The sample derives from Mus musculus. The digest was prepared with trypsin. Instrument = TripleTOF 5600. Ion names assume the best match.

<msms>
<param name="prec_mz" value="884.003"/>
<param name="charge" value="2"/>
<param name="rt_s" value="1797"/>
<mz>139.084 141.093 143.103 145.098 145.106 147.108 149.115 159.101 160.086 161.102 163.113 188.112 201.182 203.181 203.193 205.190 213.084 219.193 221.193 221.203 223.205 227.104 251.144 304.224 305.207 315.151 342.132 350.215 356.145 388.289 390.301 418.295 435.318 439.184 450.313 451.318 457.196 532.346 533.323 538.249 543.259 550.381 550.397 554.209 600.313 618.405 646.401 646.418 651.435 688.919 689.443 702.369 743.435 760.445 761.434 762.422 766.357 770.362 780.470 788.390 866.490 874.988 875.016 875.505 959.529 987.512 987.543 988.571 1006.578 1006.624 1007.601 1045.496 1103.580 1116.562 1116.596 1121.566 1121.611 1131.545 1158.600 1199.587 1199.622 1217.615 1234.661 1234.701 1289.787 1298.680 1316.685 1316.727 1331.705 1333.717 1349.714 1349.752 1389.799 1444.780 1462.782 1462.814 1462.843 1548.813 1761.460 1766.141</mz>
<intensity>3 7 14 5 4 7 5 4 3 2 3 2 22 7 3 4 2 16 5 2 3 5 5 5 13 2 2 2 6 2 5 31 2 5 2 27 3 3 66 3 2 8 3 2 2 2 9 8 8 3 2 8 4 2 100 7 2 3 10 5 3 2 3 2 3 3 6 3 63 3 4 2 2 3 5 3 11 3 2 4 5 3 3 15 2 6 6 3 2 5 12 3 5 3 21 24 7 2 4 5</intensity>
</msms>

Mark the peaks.
227.104: int(PE); 342.132: int(DPE); 356.145: int(PEE); 390.301: a1; 418.295: b1; 451.318: y1; 533.323: b2; 550.381: y2; 618.405: a3; 646.401: b3; 651.435: y3; 743.435: b4-H2O; 761.434: b4; 780.470: y4; 874.988: precursor-H2O 2+; 875.505: precursor-NH3 2+; 959.529: a6; 987.543: b6; 988.571: y6-H2O; 1006.578: y6; 1103.580: y7-H2O; 1116.562: b7; 1121.611: y7; 1199.622: b8-H2O; 1217.615: b8; 1234.701: y8; 1298.680: b9-H2O; 1316.685: b9; 1331.705: y9-H2O; 1349.714: y9

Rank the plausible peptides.
  [iTRAQ8plex]-IDIDPEETVK[iTRAQ8plex], 99%

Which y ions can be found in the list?
y1, y2, y3, y4, y6, y7, y8 and y9.

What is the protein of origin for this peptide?
UV excision repair protein RAD23 homolog B (Rad23b, P54728), residues 15 to 24.

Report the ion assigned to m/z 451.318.
Assignment for m/z 451.318: y1, i.e. the last residue (K), charge 1+.

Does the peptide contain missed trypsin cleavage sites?
None present.